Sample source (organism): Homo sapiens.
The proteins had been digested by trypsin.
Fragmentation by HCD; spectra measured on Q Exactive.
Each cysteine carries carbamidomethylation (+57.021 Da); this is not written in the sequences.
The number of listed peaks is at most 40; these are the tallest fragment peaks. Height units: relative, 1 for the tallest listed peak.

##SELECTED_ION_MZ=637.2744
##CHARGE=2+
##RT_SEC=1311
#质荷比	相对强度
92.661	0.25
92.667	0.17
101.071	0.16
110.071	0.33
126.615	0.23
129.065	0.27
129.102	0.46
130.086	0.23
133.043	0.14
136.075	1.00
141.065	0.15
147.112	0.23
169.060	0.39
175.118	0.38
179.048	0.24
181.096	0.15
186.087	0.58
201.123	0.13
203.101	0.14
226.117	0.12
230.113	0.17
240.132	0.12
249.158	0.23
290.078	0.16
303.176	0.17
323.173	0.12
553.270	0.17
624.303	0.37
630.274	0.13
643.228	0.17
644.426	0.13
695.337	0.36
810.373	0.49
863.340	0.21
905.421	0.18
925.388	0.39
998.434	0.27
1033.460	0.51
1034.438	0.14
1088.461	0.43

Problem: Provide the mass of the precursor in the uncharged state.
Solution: 1272.534 Da. Working: subtract the proton mass 1.00728 from the m/z, then multiply by 2.

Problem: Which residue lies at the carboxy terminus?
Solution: The residue is arginine (R).

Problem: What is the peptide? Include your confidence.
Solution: GQYDDAASYQR (near certain, 99%)

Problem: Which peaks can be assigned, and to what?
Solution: imm. Y at 136.08, b2 at 186.09, y7 at 810.37, y9 at 1088.46, b2-NH3 at 169.06, y8 at 925.39, y1 at 175.12, y5 at 624.30, y6 at 695.34, internal-AAS at 230.11, y2 at 303.18, y4 at 553.27, imm. Q at 101.07

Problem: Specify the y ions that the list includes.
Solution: y1, y2, y4, y5, y6, y7, y8 and y9.